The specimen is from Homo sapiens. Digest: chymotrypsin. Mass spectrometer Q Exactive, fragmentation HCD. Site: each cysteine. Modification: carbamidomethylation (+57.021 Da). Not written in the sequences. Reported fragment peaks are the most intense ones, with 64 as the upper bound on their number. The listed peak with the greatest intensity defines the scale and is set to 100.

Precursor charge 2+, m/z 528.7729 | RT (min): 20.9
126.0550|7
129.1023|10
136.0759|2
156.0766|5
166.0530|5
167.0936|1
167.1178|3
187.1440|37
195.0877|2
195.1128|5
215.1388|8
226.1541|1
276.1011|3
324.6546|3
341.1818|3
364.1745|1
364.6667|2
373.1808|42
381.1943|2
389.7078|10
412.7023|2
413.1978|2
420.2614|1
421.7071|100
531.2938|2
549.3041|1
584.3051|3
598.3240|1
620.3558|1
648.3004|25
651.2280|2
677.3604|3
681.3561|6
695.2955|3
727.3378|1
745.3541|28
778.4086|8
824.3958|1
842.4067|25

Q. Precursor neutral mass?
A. 1055.531 Da, from (m/z − 1.00728) × 2.

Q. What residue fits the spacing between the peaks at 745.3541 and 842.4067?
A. That is a gap of 97.0526, so it matches proline (P) (residue mass 97.0528).

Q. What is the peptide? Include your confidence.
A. TIPPPKEQM[+15.9949] 99%

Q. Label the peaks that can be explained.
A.
* 166.0530 = y1+ +M[+15.9949]
* 648.3004 = y5+
* 324.6546 = y5++
* 745.3541 = y6+ +P
* 373.1808 = y6++
* 842.4067 = y7+ +P
* 421.7071 = y7++
* 215.1388 = b2+ +TI
* 276.1011 = y2-H2O+
* 584.3051 = y5-CH4SO+
* 681.3561 = y6-CH4SO+
* 727.3378 = y6-H2O+
* 341.1818 = y6-CH4SO++
* 364.1745 = y6-H2O++
* 364.6667 = y6-NH3++
* 778.4086 = y7-CH4SO+
* 824.3958 = y7-H2O+
* 389.7078 = y7-CH4SO++
* 412.7023 = y7-H2O++
* 413.1978 = y7-NH3++
* 187.1440 = a2+
* 167.1178 = internal PP-CO
* 195.1128 = internal PP
* 226.1541 = internal PK
* 420.2614 = internal PPPK
* 549.3041 = internal PPPKE
* 677.3604 = internal PPPKEQ